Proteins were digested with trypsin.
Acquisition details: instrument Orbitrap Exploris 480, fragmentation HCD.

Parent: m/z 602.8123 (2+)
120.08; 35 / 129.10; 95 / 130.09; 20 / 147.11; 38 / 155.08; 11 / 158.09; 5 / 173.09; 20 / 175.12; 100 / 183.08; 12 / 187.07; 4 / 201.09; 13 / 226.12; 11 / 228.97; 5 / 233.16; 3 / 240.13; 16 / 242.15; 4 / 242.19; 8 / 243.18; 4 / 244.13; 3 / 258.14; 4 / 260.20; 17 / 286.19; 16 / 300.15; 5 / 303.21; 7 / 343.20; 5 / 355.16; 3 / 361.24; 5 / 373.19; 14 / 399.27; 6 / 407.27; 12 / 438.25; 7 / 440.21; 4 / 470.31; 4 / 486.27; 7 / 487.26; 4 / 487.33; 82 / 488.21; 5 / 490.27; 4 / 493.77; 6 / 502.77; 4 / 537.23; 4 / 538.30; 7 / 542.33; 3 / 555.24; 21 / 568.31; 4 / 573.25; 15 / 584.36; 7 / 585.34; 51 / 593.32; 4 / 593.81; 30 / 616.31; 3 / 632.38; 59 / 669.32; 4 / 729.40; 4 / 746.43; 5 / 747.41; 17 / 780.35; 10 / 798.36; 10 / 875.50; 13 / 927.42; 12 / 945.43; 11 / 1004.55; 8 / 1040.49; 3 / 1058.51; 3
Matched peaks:
* 147.11 = y1
* 260.20 = y2
* 407.27 = y3
* 632.38 = y5
* 747.41 = y6
* 875.50 = y7
* 438.25 = y7 2+
* 1004.55 = y8
* 502.77 = y8 2+
* 538.30 = y9 2+
* 201.09 = b2
* 573.25 = b5
* 798.36 = b7
* 945.43 = b8
* 1058.51 = b9
* 129.10 = y1-H2O
* 130.09 = y1-NH3
* 242.19 = y2-H2O
* 493.77 = y8-H2O 2+
* 183.08 = b2-H2O
* 440.21 = b4-H2O
* 555.24 = b5-H2O
* 780.35 = b7-H2O
* 927.42 = b8-H2O
* 1040.49 = b9-H2O
* 173.09 = a2
* 593.81 = parent-H2O 2+
* 226.12 = int. PQ
* 240.13 = int. EK-H2O
* 244.13 = int. KN(deam)
* 258.14 = int. EK
* 373.19 = int. PQF
* 486.27 = int. PQFI
* 488.21 = int. N(deam)PQF
* 120.08 = imm. F
Best hit: EAEKN(deam)PQFIK (about even, 50%) or EAEKN(deam)PQFLK (about even, 50%)